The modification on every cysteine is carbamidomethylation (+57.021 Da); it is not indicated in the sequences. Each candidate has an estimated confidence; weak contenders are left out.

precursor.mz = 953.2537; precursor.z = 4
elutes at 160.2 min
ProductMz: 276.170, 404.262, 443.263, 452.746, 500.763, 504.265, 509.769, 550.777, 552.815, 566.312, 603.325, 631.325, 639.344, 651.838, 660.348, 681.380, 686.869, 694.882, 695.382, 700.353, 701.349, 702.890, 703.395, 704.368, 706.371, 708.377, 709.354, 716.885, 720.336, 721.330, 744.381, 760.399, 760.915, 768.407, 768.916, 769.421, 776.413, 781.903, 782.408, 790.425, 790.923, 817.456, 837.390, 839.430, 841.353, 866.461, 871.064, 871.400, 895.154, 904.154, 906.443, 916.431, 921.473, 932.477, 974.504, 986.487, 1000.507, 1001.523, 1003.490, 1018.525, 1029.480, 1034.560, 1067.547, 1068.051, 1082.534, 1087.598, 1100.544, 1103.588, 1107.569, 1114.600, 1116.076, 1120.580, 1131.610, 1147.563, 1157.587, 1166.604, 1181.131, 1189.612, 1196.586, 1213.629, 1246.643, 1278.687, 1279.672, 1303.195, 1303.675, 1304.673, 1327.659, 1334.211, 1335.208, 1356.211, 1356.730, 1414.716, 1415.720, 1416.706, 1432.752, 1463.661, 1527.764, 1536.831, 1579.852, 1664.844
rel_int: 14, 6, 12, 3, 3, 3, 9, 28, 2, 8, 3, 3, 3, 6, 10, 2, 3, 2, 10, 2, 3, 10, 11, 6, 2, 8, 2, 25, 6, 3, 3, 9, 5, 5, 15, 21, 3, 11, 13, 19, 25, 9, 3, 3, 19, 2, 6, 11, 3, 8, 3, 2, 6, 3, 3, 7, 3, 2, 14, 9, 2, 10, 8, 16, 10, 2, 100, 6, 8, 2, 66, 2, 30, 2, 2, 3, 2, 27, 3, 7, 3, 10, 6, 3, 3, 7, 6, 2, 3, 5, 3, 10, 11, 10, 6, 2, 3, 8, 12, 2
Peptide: [+43.0058]-FKKPGSKNFQNIFPPSATLHLSNIPPSVSEEDLK - 0.85
Mods: carbamylation on the N-terminus
Molecular formula: C173H269N45O52
Mass error: +1.8 ppm
Explained intensity: 57%
Bonds covered: 15 of 33
Species: Homo sapiens
Precursor neutral mass: 3808.986 Da
Stretches of unproven order: F1-Q10, P15-L19, S27-V28, S29-E30, E31-K34
Labelled peaks:
y4	504.265
y10^2	550.777
b10^2	603.325
b11-17^2	651.838
b11^2	660.348
b12-17^2	708.377
b12^2	716.885
y6	720.336
y21^3	744.381
b13-17^2	781.903
b13-17^2 isotope	782.408
b13^2	790.425
b13^2 isotope	790.923
b23^3	866.461
b24^3	904.154
y8	906.443
y9-17	986.487
y9	1003.490
y20^2	1067.547
y20^2 isotope	1068.051
y10-18	1082.534
y10	1100.544
y21-17^2	1107.569
y21^2	1116.076
y22^2	1189.612
y11-17	1196.586
y11	1213.629
y24^2	1303.195
y12	1327.659
y13	1414.716
b12-17	1415.720
b12	1432.752
y14	1527.764
b28-18^2	1536.831
b13	1579.852
y15	1664.844

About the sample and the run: Sampled organism(s): Homo sapiens. The sample: strain: LoVo. Digestion of the proteins employed trypsin. The fragmentation method was HCD.